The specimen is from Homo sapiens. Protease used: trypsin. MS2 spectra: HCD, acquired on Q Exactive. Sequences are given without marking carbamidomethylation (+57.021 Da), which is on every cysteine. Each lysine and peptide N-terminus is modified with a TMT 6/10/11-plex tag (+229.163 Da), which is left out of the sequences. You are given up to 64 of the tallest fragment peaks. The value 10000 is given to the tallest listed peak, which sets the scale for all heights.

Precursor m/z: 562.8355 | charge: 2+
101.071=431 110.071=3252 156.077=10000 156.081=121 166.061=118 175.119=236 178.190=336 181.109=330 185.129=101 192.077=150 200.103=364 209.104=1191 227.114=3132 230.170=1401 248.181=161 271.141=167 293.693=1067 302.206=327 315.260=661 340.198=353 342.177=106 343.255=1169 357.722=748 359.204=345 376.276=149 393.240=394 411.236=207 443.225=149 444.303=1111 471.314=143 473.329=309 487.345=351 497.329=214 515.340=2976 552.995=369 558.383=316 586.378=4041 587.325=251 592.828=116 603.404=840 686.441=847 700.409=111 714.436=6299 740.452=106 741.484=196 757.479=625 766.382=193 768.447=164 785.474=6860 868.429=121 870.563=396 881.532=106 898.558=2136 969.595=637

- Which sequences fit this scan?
  #1 ITAAQALAH (near certain)

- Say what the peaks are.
  101.071 Q immonium, 110.071 H immonium, 156.077 y1, 185.129 internal-AL, 200.103 internal-AQ, 209.104 y2-H2O, 227.114 y2, 230.170 intact tag, 271.141 internal-AAQ, 315.260 a1, 340.198 y3, 342.177 internal-AAQA, 343.255 b1, 411.236 y4, 444.303 b2, 487.345 a3, 497.329 b3-H2O, 515.340 b3, 558.383 a4, 586.378 b4, 686.441 a5, 714.436 b5, 757.479 a6, 768.447 b6-NH3, 785.474 b6, 870.563 a7, 881.532 b7-NH3, 898.558 b7, 969.595 b8

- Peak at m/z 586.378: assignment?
  The peak at m/z 586.378 belongs to b4, i.e. the first 4 residues (ITAA), charge 1+.

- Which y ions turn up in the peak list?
  y1, y2, y3 and y4.

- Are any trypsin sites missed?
  None present.